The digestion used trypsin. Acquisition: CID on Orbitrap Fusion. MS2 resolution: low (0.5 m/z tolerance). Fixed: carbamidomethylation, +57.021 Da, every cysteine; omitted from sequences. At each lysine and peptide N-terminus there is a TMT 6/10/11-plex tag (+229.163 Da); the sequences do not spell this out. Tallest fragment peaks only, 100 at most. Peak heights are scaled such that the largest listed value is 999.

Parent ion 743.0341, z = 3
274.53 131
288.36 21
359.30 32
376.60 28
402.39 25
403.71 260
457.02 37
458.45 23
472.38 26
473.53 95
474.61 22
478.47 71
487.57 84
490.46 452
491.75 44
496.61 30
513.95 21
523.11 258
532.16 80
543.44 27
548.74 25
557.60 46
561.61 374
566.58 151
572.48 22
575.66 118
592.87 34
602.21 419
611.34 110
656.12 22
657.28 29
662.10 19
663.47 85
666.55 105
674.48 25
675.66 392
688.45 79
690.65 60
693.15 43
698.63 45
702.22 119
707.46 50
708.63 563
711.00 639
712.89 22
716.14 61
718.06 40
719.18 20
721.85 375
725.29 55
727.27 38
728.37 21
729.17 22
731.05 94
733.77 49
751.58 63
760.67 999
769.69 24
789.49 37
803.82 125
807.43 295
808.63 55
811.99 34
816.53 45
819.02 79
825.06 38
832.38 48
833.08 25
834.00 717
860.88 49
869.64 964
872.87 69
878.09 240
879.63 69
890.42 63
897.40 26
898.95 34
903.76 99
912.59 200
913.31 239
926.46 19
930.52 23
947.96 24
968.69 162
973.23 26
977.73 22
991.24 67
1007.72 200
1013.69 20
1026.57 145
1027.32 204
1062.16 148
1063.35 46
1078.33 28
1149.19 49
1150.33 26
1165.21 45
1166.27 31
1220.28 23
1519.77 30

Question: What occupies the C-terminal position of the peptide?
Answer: R (arginine).

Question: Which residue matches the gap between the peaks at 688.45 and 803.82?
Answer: A residue mass of 115.03, that of aspartate (D), matches the observed gap of 115.37.

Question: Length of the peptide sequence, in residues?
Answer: 19 residues long.

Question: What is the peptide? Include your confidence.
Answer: ANCIDSTASAEAVFASEVR
Chance of being right: 99%

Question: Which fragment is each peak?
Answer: y2+ at 274.53; y4-NH3+ at 473.53; y4-NH3+ M+1 at 474.61; y4+ at 490.46; b8++ at 532.16; y5+ at 561.61; b9-H2O++ at 566.58; b9++ or b3+ at 575.66; b10-H2O++ at 602.21; b11-H2O++ at 666.55; b11++ at 675.66; b4+ at 688.45; y6-H2O+ at 690.65; b12-H2O++ at 702.22; y6+ at 708.63; b12++ at 711.00; b13++ at 760.67; b5+ at 803.82; y7+ at 807.43; b14++ at 834.00; b15++ at 869.64; b16++ at 913.31; b17-H2O++ at 968.69; b17++ at 977.73; y9+ at 1007.72; b18++ at 1027.32

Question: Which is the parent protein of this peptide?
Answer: RNA 2'-O-methyltransferase FBLL1 (FBLL1, A6NHQ2), residues 278 to 296.

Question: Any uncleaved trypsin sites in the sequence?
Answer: None.